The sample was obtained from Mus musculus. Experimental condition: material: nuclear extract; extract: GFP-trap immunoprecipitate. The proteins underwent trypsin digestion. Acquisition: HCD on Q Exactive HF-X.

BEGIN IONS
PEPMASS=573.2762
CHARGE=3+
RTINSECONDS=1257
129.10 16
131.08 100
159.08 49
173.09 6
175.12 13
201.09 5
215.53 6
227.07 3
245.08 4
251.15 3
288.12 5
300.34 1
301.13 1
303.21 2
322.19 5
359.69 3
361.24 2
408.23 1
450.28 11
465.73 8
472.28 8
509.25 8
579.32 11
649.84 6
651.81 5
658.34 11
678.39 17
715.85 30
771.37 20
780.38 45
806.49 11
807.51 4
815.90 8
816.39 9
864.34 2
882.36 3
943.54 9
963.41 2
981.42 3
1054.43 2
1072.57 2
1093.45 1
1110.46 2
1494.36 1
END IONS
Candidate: SAEDENEHKVEFRK
P(correct): 0.99
Mods: none | Calculated monoisotopic mass: 1716.8067 Da | Precursor error: +0.0 ppm | Bonds covered: 10 of 13 | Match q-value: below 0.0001 | Source protein: BTB/POZ domain-containing protein KCTD3 (Kctd3, Q8BFX3) | Position in protein: 743-756 | Neutral mass: 1716.807 Da
Peak identities:
a2: 131.08
b2: 159.08
y12²⁺: 780.38
y11²⁺: 715.85
y12-H2O²⁺: 771.37
y5: 678.39
y1-H2O: 129.10
y3: 450.28
y6: 806.49
y4: 579.32
y10²⁺: 658.34
y7: 943.54
y13²⁺: 815.90
y7²⁺: 472.28
AE-CO internal: 173.09
AE internal: 201.09
b3: 288.12
ED internal: 245.08
ED-H2O internal: 227.07
y2: 303.21